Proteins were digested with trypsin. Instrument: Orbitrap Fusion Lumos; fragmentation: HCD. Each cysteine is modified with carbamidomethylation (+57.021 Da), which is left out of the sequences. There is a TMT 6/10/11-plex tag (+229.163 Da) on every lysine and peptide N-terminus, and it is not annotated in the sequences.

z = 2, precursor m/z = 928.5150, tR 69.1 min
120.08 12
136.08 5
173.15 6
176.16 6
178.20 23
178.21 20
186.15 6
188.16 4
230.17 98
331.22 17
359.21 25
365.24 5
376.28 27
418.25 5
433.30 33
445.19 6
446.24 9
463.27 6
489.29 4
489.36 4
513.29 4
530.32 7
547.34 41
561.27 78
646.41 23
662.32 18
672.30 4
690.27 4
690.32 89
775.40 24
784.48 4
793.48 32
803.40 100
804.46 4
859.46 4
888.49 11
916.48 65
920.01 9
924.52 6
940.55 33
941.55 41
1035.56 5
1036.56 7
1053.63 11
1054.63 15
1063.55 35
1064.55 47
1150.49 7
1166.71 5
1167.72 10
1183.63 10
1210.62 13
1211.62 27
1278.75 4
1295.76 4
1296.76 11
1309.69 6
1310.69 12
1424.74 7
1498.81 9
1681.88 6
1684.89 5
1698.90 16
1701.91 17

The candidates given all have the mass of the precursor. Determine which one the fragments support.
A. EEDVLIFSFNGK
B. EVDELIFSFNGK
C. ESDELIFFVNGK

Candidate C, ESDELIFFVNGK.

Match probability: 0.99
Labelled peaks:
| m/z | ion |
|---|---|
| 120.08 | immonium F |
| 230.17 | whole tag |
| 331.22 | a1 |
| 359.21 | b1 |
| 376.28 | y1 |
| 418.25 | a2 |
| 433.30 | y2 |
| 445.19 | internal-SDEL |
| 446.24 | b2 |
| 530.32 | y3-NH3 |
| 547.34 | y3 |
| 561.27 | b3 |
| 646.41 | y4 |
| 662.32 | a4 |
| 672.30 | b4-H2O |
| 690.32 | b4 |
| 775.40 | a5 |
| 793.48 | y5 |
| 803.40 | b5 |
| 888.49 | a6 |
| 916.48 | b6 |
| 920.01 | prec-NH3²⁺ |
| 940.55 | y6 |
| 1035.56 | a7 |
| 1053.63 | y7 |
| 1054.63 | y7+i |
| 1063.55 | b7 |
| 1166.71 | y8 |
| 1210.62 | b8 |
| 1295.76 | y9 |
| 1309.69 | b9 |